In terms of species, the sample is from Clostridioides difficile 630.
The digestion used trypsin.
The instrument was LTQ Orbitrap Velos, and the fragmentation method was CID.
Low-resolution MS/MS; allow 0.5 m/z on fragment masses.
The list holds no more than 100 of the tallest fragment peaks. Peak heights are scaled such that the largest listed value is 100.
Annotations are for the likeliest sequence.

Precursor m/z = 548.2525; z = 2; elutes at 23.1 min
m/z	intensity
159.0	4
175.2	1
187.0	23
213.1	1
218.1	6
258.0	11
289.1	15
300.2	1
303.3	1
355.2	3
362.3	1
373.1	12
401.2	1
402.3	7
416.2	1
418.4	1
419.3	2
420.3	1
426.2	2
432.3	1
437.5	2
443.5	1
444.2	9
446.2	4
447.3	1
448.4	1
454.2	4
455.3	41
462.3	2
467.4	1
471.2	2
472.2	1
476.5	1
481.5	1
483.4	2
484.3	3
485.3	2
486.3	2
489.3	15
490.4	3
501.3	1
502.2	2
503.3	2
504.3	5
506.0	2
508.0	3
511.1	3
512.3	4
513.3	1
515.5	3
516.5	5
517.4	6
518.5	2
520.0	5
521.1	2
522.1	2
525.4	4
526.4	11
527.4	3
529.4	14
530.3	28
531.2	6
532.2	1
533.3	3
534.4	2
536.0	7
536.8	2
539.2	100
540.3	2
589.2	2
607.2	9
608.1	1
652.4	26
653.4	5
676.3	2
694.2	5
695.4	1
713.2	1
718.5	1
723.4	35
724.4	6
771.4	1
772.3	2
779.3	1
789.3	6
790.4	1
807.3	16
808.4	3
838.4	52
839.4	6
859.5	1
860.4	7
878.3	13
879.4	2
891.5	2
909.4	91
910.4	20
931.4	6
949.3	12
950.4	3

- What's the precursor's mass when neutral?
  Mass (neutral) 1094.490 Da, computed as (m/z − 1.00728) × 2.

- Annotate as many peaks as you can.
  218.1 -> y2, 289.1 -> y3, 402.3 -> y4, 489.3 -> y5, 652.4 -> y6, 723.4 -> y7, 838.4 -> y8, 909.4 -> y9, 455.3 -> y9++, 187.0 -> b2, 258.0 -> b3, 373.1 -> b4, 444.2 -> b5, 607.2 -> b6, 694.2 -> b7, 807.3 -> b8, 878.3 -> b9, 949.3 -> b10, 355.2 -> b4-H2O, 426.2 -> b5-H2O, 589.2 -> b6-H2O, 789.3 -> b8-H2O, 860.4 -> b9-H2O, 931.4 -> b10-H2O, 159.0 -> a2, 539.2 -> precursor-H2O++, 490.4 -> y5 isotope, 608.1 -> b6 isotope, 653.4 -> y6 isotope, 695.4 -> b7 isotope, 724.4 -> y7 isotope, 790.4 -> b8-H2O isotope, 808.4 -> b8 isotope, 839.4 -> y8 isotope, 879.4 -> b9 isotope, 910.4 -> y9 isotope, 950.4 -> b10 isotope

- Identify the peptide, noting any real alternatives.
  GEADAM(+31.99)SIAAK (probable)